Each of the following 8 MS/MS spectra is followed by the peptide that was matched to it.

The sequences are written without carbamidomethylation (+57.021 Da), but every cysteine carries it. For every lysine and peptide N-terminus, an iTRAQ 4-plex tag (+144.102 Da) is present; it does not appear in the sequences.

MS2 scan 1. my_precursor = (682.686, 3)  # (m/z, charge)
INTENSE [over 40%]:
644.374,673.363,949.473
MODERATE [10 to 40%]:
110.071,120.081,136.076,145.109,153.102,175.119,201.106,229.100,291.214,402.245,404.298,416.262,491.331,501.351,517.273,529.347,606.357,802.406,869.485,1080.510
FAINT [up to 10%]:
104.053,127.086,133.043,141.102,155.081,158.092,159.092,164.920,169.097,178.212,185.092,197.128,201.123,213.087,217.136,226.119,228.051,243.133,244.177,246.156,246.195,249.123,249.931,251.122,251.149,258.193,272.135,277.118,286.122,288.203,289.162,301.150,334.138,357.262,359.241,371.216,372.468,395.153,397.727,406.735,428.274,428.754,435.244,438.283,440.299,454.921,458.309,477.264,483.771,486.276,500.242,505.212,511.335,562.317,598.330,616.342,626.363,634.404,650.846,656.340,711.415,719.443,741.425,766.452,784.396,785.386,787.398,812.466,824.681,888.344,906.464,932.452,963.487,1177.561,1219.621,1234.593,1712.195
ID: ITGLDPAGPMFEGVDINR
Conf.: confident, 99%
Formula: C87[13C]3H144N23[15N]O28S
Matched intensity: 70%
Protein: Endothelial lipase (Lipg, Q9WVG5)
Residues: 189-206
Fragment assignments:
y1+ 175.119
y2+ 289.162
y3+ 402.245
y4+ 517.273
y5+ 616.342
y6+ 673.363
y7+ 802.406
y8+ 949.473
y9+ 1080.510
y10+ 1177.561
y11+ 1234.593
b1+ 258.193
b2+ 359.241
b3+ 416.262
b4+ 529.347
b5+ 644.374
b6+ 741.425
b7+ 812.466
b8+ 869.485
y1-NH3+ 158.092
y2-NH3+ 272.135
y4-NH3+ 500.242
y5-H2O+ 598.330
y6-NH3+ 656.340
y7-H2O+ 784.396
y7-NH3+ 785.386
y8-NH3+ 932.452
b4-H2O+ 511.335
b5-H2O+ 626.363
a4+ 501.351
GP-CO internal 127.086
PA-CO internal 141.102
GP internal 155.081
PA internal 169.097
DP-CO internal 185.092
PM-CO internal 201.106
DP internal 213.087
PAG internal 226.119
PM internal 229.100
FE-CO internal 249.123
FE internal 277.118
GPM internal 286.122
FEG internal 334.138
PMFE internal 505.212
immonium M 104.053
immonium F 120.081
whole tag 145.109

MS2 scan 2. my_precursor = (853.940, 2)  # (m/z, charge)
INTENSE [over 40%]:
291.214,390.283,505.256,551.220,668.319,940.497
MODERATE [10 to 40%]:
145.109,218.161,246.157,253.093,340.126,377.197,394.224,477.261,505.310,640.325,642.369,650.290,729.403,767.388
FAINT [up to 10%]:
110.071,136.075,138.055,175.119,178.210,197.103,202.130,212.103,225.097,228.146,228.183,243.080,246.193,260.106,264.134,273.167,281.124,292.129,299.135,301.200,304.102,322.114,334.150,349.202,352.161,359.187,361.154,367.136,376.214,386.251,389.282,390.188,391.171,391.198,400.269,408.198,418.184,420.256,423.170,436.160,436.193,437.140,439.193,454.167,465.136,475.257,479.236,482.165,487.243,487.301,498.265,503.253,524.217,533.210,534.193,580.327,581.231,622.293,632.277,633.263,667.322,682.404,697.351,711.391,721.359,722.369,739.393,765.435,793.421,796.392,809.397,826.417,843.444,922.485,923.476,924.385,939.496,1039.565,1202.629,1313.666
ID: TMQYVPNSHDVK
Conf.: confident, 99%
Formula: C69[13C]6H119N19[15N]2O22S
Matched intensity: 82%
Fragment assignments:
y1+ 291.214
y2+ 390.283
y3+ 505.310
y4+ 642.369
y5+ 729.403
y6+ 843.444
y7+ 940.497
y8+ 1039.565
y9+ 1202.629
b1+ 246.157
b2+ 377.197
b3+ 505.256
b4+ 668.319
b5+ 767.388
y3-H2O+ 487.301
y5-H2O+ 711.391
y6-NH3+ 826.417
y7-H2O+ 922.485
y7-NH3+ 923.476
y10-NH3+ 1313.666
y11-H2O++ 722.369
b2-H2O+ 359.187
b3-H2O+ 487.243
a1+ 218.161
a2+ 349.202
a3+ 477.261
a4+ 640.325
a5+ 739.393
SH-CO internal 197.103
PN internal 212.103
SH internal 225.097
HD internal 253.093
MQ internal 260.106
QY-CO internal 264.134
PNS-H2O internal 281.124
QY internal 292.129
PNS internal 299.135
SHD-H2O internal 322.114
SHD internal 340.126
HDV internal 352.161
QYV internal 391.198
MQY internal 423.170
PNSH internal 436.193
SHDV internal 439.193
NSHD internal 454.167
PNSHD internal 551.220
PNSHDV internal 650.290
immonium H 110.071
immonium Y 136.075
whole tag 145.109

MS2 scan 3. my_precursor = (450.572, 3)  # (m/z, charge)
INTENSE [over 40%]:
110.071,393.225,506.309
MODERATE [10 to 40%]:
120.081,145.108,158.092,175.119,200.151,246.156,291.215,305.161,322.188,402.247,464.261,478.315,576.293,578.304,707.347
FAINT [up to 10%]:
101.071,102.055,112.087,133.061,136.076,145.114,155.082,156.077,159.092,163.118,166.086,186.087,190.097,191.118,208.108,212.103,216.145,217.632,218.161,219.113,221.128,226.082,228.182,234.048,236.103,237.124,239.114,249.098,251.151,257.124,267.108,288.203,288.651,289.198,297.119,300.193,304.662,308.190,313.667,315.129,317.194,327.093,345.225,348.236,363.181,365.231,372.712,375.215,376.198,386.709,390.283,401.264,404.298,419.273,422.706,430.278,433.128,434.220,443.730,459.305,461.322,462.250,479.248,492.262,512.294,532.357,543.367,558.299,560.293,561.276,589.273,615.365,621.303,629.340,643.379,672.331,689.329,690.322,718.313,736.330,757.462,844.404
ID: TFLHENAAFR
Conf.: confident, 99%
Formula: C59[13C]3H92N17[15N]O16
Matched intensity: 64%
Protein: Cilia and flagella-associated protein 47 (Cfap47, A0A0G2JEB6)
Residues: 2792-2801
Fragment assignments:
y1+ 175.119
y2+ 322.188
y4+ 464.261
y5+ 578.304
y6+ 707.347
y7+ 844.404
y7++ 422.706
b1+ 246.156
b2+ 393.225
b3+ 506.309
b5++ 386.709
b6++ 443.730
b7++ 479.248
y1-NH3+ 158.092
y2-NH3+ 305.161
y3-NH3+ 376.198
y5-NH3+ 561.276
y6-H2O+ 689.329
y6-NH3+ 690.322
b2-H2O+ 375.215
a1+ 218.161
a2+ 365.231
a3+ 478.315
NA internal 186.087
AF-CO internal 191.118
AF internal 219.113
HE-CO internal 239.114
HE-H2O internal 249.098
LH internal 251.151
NAA internal 257.124
HE internal 267.108
ENA-H2O internal 297.119
ENA internal 315.129
immonium E 102.055
immonium H 110.071
immonium R-NH3 112.087
immonium F 120.081
whole tag 145.108

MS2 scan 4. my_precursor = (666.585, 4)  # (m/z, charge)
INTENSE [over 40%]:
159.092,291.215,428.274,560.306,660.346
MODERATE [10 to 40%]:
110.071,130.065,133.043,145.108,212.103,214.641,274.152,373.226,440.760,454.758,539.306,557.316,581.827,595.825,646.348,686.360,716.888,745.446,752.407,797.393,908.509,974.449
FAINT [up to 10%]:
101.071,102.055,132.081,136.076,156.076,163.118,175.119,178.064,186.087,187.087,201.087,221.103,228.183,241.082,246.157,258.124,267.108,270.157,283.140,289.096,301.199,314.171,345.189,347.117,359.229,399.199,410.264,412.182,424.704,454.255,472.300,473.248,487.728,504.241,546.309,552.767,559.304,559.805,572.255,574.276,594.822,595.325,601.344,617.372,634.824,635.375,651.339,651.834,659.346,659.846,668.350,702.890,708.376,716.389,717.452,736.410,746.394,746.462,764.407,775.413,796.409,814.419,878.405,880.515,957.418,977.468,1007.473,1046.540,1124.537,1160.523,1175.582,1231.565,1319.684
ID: EAQKYPNAELAWCQEEHK
Conf.: confident, 99%
Formula: C109[13C]9H179N30[15N]3O35S
Matched intensity: 75%
Protein: 2-oxoglutarate dehydrogenase complex component E1 (Ogdh, Q60597)
Residues: 944-961
Fragment assignments:
y1+ 291.215
y2+ 428.274
y2++ 214.641
y3+ 557.316
y4+ 686.360
y5+ 814.419
y6+ 974.449
y6++ 487.728
y7+ 1160.523
y8+ 1231.565
y17+++ 797.393
b1+ 274.152
b2+ 345.189
b3+ 473.248
b4+ 745.446
b4++ 373.226
b5+ 908.509
b5++ 454.758
b7++ 560.306
b8++ 595.825
b9+ 1319.684
b9++ 660.346
b10++ 716.888
b11++ 752.407
y2-H2O+ 410.264
y3-H2O+ 539.306
y3-H2O++ 270.157
y4-H2O+ 668.350
y5-H2O+ 796.409
y5-NH3++ 399.199
y6-NH3+ 957.418
y7-NH3++ 572.255
b9-H2O++ 651.339
b9-NH3++ 651.834
b10-NH3++ 708.376
a1+ 246.157
a4+ 717.452
a5+ 880.515
NA internal 186.087
AE internal 201.087
PN internal 212.103
AW internal 258.124
EH internal 267.108
PNA internal 283.140
CQ internal 289.096
AEL internal 314.171
WC internal 347.117
PNAE internal 412.182
AQK internal 472.300
immonium Q 101.071
immonium E 102.055
immonium H 110.071
immonium C(cam) 133.043
immonium Y 136.076
immonium W 159.092
whole tag 145.108

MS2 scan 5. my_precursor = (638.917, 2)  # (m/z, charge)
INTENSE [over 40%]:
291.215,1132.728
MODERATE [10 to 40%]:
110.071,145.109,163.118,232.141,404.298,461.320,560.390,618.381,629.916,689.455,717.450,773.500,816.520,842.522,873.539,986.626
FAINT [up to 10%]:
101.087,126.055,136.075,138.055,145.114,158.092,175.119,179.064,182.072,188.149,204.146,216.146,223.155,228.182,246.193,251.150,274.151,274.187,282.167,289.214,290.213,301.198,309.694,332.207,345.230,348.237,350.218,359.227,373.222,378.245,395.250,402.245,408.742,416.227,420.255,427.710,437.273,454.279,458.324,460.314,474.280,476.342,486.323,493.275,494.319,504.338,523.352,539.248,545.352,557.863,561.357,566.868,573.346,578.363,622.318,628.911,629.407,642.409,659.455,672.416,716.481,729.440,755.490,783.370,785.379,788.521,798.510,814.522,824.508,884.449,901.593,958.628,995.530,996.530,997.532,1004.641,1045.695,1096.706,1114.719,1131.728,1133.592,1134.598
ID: SKGGVVGIK
Conf.: confident, 99%
Formula: C49[13C]9H105N14[15N]3O14
Matched intensity: 56%
Fragment assignments:
y1+ 291.215
y2+ 404.298
y3+ 461.320
y4+ 560.390
y5+ 659.455
y6+ 716.481
y7+ 773.500
y8+ 1045.695
y8++ 523.352
b1+ 232.141
b2+ 504.338
b3+ 561.357
b4+ 618.381
b4++ 309.694
b5+ 717.450
b5++ 359.227
b6+ 816.520
b7+ 873.539
b7++ 437.273
b8+ 986.626
y1-NH3+ 274.187
b2-H2O+ 486.323
b6-H2O+ 798.510
a1+ 204.146
a2+ 476.342
a5+ 689.455
a6+ 788.521
a8+ 958.628
precursor-H2O++ 629.916
whole tag 145.109

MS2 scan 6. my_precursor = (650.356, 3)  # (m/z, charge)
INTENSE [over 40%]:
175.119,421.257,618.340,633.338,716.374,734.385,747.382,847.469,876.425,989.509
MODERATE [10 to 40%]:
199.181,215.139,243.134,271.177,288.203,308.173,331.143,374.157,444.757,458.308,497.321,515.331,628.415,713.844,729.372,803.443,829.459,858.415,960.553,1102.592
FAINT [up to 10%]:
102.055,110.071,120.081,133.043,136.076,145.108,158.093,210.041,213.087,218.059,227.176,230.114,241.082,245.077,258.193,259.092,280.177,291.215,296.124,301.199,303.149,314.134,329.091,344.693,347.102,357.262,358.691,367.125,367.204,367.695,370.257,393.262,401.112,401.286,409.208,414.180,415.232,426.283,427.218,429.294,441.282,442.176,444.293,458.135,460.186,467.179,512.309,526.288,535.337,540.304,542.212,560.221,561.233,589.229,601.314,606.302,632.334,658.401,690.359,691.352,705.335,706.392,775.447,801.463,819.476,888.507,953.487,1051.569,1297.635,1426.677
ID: YLPDTLLLEECGLLR
Conf.: confident, 99%
Formula: C85[13C]3H145N20[15N]O26S
Matched intensity: 76%
Protein: Catechol O-methyltransferase (Comt, O88587)
Residues: 190-204
Fragment assignments:
y1+ 175.119
y2+ 288.203
y3+ 401.286
y4+ 458.308
y5+ 618.340
y6+ 747.382
y7+ 876.425
y8+ 989.509
y9+ 1102.592
y12++ 716.374
b1+ 308.173
b2+ 421.257
b4+ 633.338
b5+ 734.385
b6+ 847.469
b7+ 960.553
y1-NH3+ 158.093
y2-NH3+ 271.177
y4-NH3+ 441.282
y5-NH3+ 601.314
y6-H2O+ 729.372
y7-H2O+ 858.415
b6-H2O+ 829.459
a1+ 280.177
a2+ 393.262
a5+ 706.392
a6+ 819.476
LL-CO internal 199.181
PD internal 213.087
TL internal 215.139
CG internal 218.059
LL internal 227.176
EE-H2O internal 241.082
LE internal 243.134
EE internal 259.092
PDT-H2O internal 296.124
PDT internal 314.134
ECG-H2O internal 329.091
CGL internal 331.143
ECG internal 347.102
LPDT internal 427.218
ECGL internal 460.186
PDTLL internal 540.304
immonium E 102.055
immonium C(cam) 133.043
immonium Y 136.076
whole tag 145.108

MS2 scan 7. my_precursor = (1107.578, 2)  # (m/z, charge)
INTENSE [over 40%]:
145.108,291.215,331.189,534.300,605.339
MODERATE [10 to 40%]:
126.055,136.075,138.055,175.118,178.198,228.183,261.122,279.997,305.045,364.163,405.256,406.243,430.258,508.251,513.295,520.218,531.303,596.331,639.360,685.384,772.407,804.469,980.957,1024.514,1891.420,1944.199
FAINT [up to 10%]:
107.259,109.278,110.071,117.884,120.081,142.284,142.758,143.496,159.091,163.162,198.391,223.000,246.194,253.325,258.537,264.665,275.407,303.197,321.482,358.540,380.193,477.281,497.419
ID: WVTTASLLDYDTVAGADK
Conf.: probable, 90%
Formula: C94[13C]6H156N22[15N]2O32
Matched intensity: 52%
Protein: Splicing factor 3B subunit 3 (Sf3b3, Q921M3)
Residues: 1032-1049
Fragment assignments:
y1+ 291.215
y2+ 406.243
y3+ 477.281
y4+ 534.300
y5+ 605.339
b1+ 331.189
b2+ 430.258
b3+ 531.303
b3-H2O+ 513.295
b5-H2O+ 685.384
b6-H2O+ 772.407
a1+ 303.197
immonium Y 136.075
immonium W 159.091
whole tag 145.108

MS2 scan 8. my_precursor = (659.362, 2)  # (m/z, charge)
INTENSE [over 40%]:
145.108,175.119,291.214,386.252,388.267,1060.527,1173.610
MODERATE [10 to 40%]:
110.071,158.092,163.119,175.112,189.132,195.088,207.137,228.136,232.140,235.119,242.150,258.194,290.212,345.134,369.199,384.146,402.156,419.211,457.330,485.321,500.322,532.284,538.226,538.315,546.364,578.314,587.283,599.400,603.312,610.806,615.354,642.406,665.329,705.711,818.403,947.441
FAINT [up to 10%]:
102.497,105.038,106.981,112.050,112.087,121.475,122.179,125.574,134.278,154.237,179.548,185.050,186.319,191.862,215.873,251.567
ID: ILESQPHHGR
Conf.: confident, 99%
Formula: C54[13C]3H92N19[15N]O16
Matched intensity: 33%
Protein: GPI ethanolamine phosphate transferase 3, catalytic subunit (Pigo, Q9JJI6)
Residues: 110-119
Fragment assignments:
y1+ 175.119
y2+ 232.140
y3+ 369.199
y5+ 603.312
y7+ 818.403
y8+ 947.441
y9+ 1060.527
b1+ 258.194
b3+ 500.322
y1-NH3+ 158.092
immonium H 110.071
immonium R-NH3 112.087
whole tag 145.108

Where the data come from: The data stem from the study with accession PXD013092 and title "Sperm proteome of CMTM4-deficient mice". The sample under study is from Mus musculus. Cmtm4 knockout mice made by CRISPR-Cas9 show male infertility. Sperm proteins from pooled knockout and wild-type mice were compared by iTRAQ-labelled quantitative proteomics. Experimental condition: material: sperm; itraq mix: Cmtm4 knockout and wild type. The peptides result from digestion with trypsin. Instrument | Q Exactive.